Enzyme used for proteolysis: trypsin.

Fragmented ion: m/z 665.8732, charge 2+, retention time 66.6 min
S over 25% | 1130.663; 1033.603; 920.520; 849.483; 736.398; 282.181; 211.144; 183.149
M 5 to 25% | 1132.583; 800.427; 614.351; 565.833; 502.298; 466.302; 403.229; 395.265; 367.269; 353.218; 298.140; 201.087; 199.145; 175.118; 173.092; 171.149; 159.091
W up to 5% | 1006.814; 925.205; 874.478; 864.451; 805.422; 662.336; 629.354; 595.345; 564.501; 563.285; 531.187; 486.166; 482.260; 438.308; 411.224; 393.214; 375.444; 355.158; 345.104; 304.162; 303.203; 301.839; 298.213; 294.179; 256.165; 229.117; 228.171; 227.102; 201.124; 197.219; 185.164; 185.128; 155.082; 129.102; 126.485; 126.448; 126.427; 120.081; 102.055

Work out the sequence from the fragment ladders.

The neutral mass is 1329.732 Da for the 2+ precursor at m/z 665.8732.

y-ion ladder, read starting at the C-terminus, from H2O plus a proton (19.018):
y1 175.118: +156.100 = R
y2 304.162: +129.044 = E
y3 403.229: +99.067 = V
y4 502.298: +99.069 = V
y6 736.398: +234.100 = maybe A + Y, or F + S, or H + P; order not shown
y7 849.483: +113.085 = L/I
y8 920.520: +71.037 = A
y9 1033.603: +113.083 = L/I
y10 1130.663: +97.060 = P
Last y -> MH+ (whole peptide): 200.08 = maybe A + E; order not shown

From the N-terminus, the b series, with one proton (1.007) as its origin:
b2 201.087: +200.080 = maybe A + E; order not shown
b3 298.140: +97.053 = P
b4 411.224: +113.084 = L/I
b5 482.260: +71.036 = A
b6 595.345: +113.085 = L/I

From these steps alone: [200.080]PLAL[234.100]VVER. L = Leu or Ile.

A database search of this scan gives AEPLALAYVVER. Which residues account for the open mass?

200.080: AE, 200.080 by calculation
234.100: AY, 234.100 by calculation
Whole peptide: calculated 1329.729 Da, measured 1329.732.

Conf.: high, 99%
Interpreted peaks: 175.118 y1 | 304.162 y2 | 403.229 y3 | 502.298 y4 | 736.398 y6 | 849.483 y7 | 920.520 y8 | 1033.603 y9 | 1130.663 y10 | 565.833 y10^2 | 201.087 b2 | 298.140 b3 | 411.224 b4 | 482.260 b5 | 595.345 b6 | 393.214 b4-H2O | 173.092 a2 | 171.149 int. VV-CO | 183.149 int. PL-CO | 185.128 int. LA | 199.145 int. VV | 201.124 int. VE-CO | 211.144 int. PL | 227.102 int. EP | 229.117 int. VE | 256.165 int. ALA | 282.181 int. PLA | 298.213 int. LAL | 395.265 int. PLAL | 466.302 int. PLALA | 102.055 imm. E